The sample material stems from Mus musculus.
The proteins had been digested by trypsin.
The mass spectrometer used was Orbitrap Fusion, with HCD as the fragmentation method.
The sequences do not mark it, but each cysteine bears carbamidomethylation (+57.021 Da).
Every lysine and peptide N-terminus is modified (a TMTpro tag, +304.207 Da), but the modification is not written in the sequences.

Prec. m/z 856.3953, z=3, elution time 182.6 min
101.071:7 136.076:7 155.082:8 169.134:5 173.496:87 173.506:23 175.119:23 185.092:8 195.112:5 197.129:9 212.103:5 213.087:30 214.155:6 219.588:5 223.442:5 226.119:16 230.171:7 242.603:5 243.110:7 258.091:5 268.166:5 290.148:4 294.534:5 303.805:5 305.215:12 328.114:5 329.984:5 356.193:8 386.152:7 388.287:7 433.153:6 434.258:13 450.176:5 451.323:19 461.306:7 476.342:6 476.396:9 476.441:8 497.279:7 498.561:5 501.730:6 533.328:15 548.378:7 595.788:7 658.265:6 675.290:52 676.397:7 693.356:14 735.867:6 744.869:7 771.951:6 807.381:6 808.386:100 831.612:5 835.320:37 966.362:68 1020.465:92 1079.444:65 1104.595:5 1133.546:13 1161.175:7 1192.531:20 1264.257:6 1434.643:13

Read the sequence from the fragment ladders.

Precursor m/z 856.3953, charge 3+, neutral mass 2566.164 Da.

We read the y series from the C-terminus, starting from water plus a proton (19.018):
y1 175.119: +156.101 = R
y2 290.148: +115.029 = D
y3 450.176: +160.028 = C(+57.02)
y5 675.290: +225.114 = a gap, perhaps P + Q
y6 835.320: +160.030 = C(+57.02)
y7 966.362: +131.042 = M
y8 1079.444: +113.082 = L/I
y9 1192.531: +113.087 = L/I
y? 1434.643: +242.112 = a gap, perhaps E + L/I, or N + Q
From the final y ion to the whole peptide (MH+): 1132.53 = an unassigned stretch

From the N-terminus, the b series, with one proton (1.007) as its origin:
b1 434.258: +433.251 = E with the terminal +304.21
b2 533.328: +99.070 = V
b3 693.356: +160.028 = C(+57.02)
b4 808.386: +115.030 = D
b6 1020.465: +212.079 = a gap, perhaps D + P
b7 1133.546: +113.081 = L/I

What the steps support is EVCD(212.079 Da)L(242.112 Da)LLMC(225.114 Da)CDR; they leave the rest open. L is written for L/I.

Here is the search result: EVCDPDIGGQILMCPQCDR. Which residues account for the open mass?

The gap of 212.079 is PD, calculated 212.080.
The gap of 242.112 is GGQ, calculated 242.102.
The gap of 225.114 is PQ, calculated 225.111.
Whole peptide: calculated 2566.161 Da, measured 2566.164.

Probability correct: 0.99
Peak annotations:
- immonium Q, 101.07
- y1, 175.12
- int(DP-CO), 185.09
- int(DP), 213.09
- int(PQ), 226.12
- int(GGQ), 243.11
- int(CP), 258.09
- y2, 290.15
- tag ion, 305.22
- int(DPD), 328.11
- int(IGGQ), 356.19
- int(CPQ), 386.15
- y3-NH3, 433.15
- b1, 434.26
- y3, 450.18
- b2, 533.33
- y5-NH3, 658.27
- y5, 675.29
- b3, 693.36
- b4, 808.39
- y6, 835.32
- y7, 966.36
- b6, 1020.47
- y8, 1079.44
- b7, 1133.55
- y9, 1192.53
- y12, 1434.64